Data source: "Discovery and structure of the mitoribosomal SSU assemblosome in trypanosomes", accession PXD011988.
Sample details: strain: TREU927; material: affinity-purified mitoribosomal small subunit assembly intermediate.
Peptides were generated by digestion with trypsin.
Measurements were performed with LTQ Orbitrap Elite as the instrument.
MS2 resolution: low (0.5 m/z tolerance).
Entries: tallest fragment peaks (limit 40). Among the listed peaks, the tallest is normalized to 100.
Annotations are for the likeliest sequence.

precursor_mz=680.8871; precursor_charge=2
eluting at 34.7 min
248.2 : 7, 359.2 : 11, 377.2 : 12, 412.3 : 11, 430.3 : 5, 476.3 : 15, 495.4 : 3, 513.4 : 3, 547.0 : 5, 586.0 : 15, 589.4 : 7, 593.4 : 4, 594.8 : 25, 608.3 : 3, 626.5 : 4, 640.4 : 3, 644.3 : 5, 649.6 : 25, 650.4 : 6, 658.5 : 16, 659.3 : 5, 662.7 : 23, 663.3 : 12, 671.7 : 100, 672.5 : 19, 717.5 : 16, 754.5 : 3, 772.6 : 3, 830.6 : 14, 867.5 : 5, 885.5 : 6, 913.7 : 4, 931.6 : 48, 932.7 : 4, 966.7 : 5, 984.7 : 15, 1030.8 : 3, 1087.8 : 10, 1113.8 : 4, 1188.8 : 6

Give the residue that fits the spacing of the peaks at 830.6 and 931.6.
Between the peaks lies a gap of 101.0, matching threonine (T), for which the residue mass is 101.0.

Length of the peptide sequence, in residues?
13 residues.

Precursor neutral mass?
1359.760 Da, where the mass equals 2 times (m/z − 1.00728).

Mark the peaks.
precursor-H2O^2+ at 671.7; y8 at 931.6; y11^2+ at 594.8; y6 at 717.5; b10 at 984.7; y4 at 476.3; y11-H2O^2+ at 586.0; y7 at 830.6; y3 at 377.2; y3-H2O or y6^2+ at 359.2; b5-H2O at 412.3; y10 at 1087.8; y2 at 248.2; y5 at 589.4; y11 at 1188.8; b9 at 885.5; b5 at 430.3; b9-H2O at 867.5; b10-H2O at 966.7; b7 at 644.3; y8-H2O at 913.7; b11 at 1113.8; b7-H2O at 626.5; y8 iso1 at 932.7; y9 at 1030.8; b8-H2O at 754.5; b8 at 772.6; b6-H2O at 513.4

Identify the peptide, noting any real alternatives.
TATGVTLQLVETK, 0.99

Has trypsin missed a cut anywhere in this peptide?
Missed cleavages: none.

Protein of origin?
RESC1/2 CYTH-like domain-containing protein (28H13.250, Q586X1), residues 411 to 423.